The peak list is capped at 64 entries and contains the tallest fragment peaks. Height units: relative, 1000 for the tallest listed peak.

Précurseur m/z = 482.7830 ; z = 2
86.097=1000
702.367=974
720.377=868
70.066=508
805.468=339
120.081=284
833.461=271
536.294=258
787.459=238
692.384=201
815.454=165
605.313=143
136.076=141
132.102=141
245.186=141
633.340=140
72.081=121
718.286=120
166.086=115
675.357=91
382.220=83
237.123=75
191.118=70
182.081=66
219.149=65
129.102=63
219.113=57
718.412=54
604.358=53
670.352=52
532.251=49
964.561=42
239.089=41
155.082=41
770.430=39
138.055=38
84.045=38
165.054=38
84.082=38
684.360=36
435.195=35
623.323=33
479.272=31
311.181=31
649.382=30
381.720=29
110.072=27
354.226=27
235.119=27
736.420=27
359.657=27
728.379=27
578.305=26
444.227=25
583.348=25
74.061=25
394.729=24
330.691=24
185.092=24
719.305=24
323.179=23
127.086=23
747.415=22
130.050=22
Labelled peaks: y1 +L = 132.102, y2 +L = 245.186, y6 = 583.348, b2 +GP = 155.082, b3 +R = 311.181, b4 +A = 382.220, b5 +P = 479.272, b6 +G = 536.294, b7 +P = 633.340, b8 +S = 720.377, b9 +L = 833.461, b8-H2O = 702.367, b9-H2O = 815.454, a2 = 127.086, a4 = 354.226, a8 = 692.384, a9 = 805.468, prec = 964.561, int. PS = 185.092, imm P = 70.066, imm L/I = 86.097
Ranked matches: {"GPRAPGPSLL": 0.99}
Modifications: none; Molecular formula: C43H73N13O12; Matched intensity: 67%; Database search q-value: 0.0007; From protein: Nucleoside diphosphate kinase, mitochondrial (NME4, O00746); Taxon: Homo sapiens; Order not shown by the fragments: G1-P2

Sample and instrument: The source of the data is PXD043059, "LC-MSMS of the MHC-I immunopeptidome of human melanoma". The biological source of the sample is Homo sapiens. Recorded for this sample: extract: MHC class I immunoprecipitated peptides. Which protease was used? None; the peptides were measured undigested. These spectra were measured on orbitrap.